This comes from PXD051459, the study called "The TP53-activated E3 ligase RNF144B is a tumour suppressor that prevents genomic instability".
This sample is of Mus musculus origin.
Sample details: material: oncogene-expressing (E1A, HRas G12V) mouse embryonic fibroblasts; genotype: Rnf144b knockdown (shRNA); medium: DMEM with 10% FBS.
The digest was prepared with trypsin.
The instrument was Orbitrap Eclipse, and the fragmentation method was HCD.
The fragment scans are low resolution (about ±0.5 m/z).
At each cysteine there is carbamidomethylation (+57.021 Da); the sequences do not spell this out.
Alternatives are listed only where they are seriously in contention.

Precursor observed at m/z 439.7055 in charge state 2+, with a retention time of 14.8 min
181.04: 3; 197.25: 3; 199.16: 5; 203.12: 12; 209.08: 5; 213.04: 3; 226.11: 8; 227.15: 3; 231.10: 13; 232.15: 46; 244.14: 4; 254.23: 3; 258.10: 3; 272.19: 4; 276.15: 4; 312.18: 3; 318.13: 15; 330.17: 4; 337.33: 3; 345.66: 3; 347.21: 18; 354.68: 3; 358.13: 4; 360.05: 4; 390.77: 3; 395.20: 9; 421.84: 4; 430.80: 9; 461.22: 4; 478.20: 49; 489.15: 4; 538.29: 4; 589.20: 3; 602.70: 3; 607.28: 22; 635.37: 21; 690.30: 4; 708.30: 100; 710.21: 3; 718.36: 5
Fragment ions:
mz,ion
272.19,y2 +PR
635.37,y5 +M[+15.9949]SE
318.13,y5++
244.14,b3 +AAT
478.20,b5 +M[+15.9949]S
607.28,b6 +E
254.23,y2-H2O
718.36,y6-H2O
395.20,y7-H2O++
226.11,b3-H2O
589.20,b6-H2O
430.80,precursor-H2O++
Top hit: AATM[+15.9949]SEPR
Probability: 0.90
Modified residues: oxidation on M4
Monoisotopic mass: 877.3964 Da
Mass error: +0.1 ppm
Cleavages seen: 3 of 7
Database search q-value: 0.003
Stretches of unproven order: A1-T3, M4-S5, P7-R8